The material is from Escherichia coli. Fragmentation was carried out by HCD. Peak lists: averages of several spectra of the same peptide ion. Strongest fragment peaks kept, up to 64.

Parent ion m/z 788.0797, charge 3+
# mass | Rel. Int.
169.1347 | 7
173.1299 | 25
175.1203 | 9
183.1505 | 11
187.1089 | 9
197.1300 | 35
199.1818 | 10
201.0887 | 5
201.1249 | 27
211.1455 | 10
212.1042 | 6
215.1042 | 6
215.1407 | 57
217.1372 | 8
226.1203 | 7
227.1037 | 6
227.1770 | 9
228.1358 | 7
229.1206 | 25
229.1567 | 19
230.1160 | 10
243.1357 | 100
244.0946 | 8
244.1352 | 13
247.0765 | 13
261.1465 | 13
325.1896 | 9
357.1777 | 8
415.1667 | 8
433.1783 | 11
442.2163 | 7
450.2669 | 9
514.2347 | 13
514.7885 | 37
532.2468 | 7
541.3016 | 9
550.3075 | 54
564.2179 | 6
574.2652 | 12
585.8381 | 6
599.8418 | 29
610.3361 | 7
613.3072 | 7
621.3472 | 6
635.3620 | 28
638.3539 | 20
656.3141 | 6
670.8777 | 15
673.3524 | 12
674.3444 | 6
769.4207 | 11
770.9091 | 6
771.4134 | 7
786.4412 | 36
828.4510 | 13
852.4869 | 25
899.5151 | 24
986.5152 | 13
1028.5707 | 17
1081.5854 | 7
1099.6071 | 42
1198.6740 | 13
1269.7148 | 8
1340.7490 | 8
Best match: SITKDQIIEAVAAMSVMDVVEL
How sure: fairly confident, 90%
Modifications: none | Formula: C102H176N24O35S2 | Residues the ladder does not order: S1-I2, T3-Q6, M14-V20, E21-L22
Annotated peaks: 243.1357 = y2-18 | 215.1407 = int. IT | 550.3075 = b10^2 | 1099.6071 = b10 | 514.7885 = b9^2 | 786.4412 = b7 | 197.1300 = int. IT-18 | 599.8418 = b11^2 | 635.3620 = b12^2 | 201.1249 = b2 | 173.1299 = a2 | 229.1206 = int. VE | 1028.5707 = b9 | 670.8777 = b13^2 | 244.1352 = int. KD | 1198.6740 = b11 | 247.0765 = int. MD | 261.1465 = y2 | 673.3524 = b6 | 433.1783 = int. SVMD | 769.4207 = b7-17 | 199.1818 = int. II-28 | 450.2669 = b8^2 | 541.3016 = b10-18^2 | 187.1089 = int. SV | 227.1770 = int. II | 357.1777 = int. DQI | 1269.7148 = b12 | 1340.7490 = b13 | 244.0946 = int. DQ | 771.4134 = b15-18^2 iso1 | 215.1042 = int. DV | 770.9091 = b15-18^2 | 674.3444 = b6 iso1 | 201.0887 = int. EA